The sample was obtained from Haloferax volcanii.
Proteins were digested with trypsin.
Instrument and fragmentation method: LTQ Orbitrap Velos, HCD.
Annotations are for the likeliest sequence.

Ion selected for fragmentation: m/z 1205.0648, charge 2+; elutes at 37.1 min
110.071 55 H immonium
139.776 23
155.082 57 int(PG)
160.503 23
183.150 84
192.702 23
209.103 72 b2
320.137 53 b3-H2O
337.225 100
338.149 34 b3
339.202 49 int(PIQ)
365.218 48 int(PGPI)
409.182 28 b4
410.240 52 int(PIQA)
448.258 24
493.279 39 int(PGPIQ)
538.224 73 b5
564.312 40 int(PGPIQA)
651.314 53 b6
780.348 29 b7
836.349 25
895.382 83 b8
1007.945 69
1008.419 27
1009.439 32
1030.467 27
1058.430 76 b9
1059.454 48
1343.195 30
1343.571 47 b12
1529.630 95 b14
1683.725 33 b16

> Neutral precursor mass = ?
The m/z less the proton mass (1.00728), all multiplied by 2, is 2408.115 Da.

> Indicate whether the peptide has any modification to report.
Modifications to report: none.

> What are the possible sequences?
HAEAELEDYLGDADPGPIQALAN (very strong)

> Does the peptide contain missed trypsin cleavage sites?
Missed cleavages: none.

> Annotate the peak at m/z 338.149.
m/z 338.149 represents b3, namely the first 3 residues (HAE), charge 1+.

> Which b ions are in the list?
b2, b3, b4, b5, b6, b7, b8, b9, b12, b14 and b16.